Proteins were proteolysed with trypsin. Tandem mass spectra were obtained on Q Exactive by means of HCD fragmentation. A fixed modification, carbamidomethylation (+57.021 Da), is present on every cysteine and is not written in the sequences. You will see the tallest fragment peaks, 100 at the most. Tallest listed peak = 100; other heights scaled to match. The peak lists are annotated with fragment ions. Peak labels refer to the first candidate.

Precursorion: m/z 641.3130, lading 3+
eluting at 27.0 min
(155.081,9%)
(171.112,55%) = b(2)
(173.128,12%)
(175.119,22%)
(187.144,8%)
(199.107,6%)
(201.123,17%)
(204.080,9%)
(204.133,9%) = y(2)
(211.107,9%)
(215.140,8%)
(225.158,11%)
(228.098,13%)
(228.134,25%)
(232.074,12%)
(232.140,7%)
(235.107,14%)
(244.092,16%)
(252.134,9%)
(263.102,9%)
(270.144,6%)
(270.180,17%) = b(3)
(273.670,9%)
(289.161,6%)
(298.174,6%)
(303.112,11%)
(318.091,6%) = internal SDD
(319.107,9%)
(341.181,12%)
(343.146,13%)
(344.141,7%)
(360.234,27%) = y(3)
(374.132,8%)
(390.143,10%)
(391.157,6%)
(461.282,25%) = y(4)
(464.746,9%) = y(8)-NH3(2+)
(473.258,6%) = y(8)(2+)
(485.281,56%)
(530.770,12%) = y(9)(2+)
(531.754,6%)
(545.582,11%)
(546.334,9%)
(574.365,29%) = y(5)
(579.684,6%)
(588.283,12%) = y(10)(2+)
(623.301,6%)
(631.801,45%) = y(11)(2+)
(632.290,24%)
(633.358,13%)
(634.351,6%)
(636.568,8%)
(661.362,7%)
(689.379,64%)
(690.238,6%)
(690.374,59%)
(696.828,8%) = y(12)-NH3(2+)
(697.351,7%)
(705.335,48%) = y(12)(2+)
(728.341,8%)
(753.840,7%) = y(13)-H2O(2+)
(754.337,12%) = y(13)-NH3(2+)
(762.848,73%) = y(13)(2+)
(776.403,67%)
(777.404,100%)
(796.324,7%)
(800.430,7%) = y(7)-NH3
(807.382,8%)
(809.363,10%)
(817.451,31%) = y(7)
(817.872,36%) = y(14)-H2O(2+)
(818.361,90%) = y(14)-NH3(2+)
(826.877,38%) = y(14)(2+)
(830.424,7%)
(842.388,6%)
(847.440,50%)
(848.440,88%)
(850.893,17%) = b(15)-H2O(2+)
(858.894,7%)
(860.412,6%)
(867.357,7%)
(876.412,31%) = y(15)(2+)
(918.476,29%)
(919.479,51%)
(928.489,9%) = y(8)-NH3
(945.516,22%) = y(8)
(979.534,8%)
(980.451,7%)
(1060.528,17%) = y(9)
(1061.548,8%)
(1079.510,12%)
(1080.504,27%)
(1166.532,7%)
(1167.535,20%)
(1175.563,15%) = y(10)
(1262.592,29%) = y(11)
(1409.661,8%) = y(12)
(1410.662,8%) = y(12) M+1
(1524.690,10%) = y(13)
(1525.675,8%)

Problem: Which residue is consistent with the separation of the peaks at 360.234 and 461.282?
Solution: They sit 101.048 apart, and that matches threonine (T) (residue mass 101.048).

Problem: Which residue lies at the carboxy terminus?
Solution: That is lysine (K).

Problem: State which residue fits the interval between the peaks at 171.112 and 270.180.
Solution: Measured gap 99.068 versus residue mass 99.068: a match to valine (V).

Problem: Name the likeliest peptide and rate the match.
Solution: GLVQDFSDDQQDITRGK [0.99]

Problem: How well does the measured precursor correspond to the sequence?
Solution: The calculated m/z equals 641.3132; accordingly, the error equals -0.3 ppm.

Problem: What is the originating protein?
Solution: Ribulose bisphosphate carboxylase/oxygenase activase 1, chloroplastic (Q40460, Nicotiana tabacum), residues 77 to 93 (not unique: other genes encoding it, 2).

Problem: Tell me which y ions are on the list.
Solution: y2, y3, y4, y5, y7, y8, y9, y10, y11, y12, y13, y14 and y15.

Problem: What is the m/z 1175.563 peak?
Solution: At m/z 1175.563 the ion is y(10), which denotes the last 10 residues (DDQQDITRGK), charge 1+.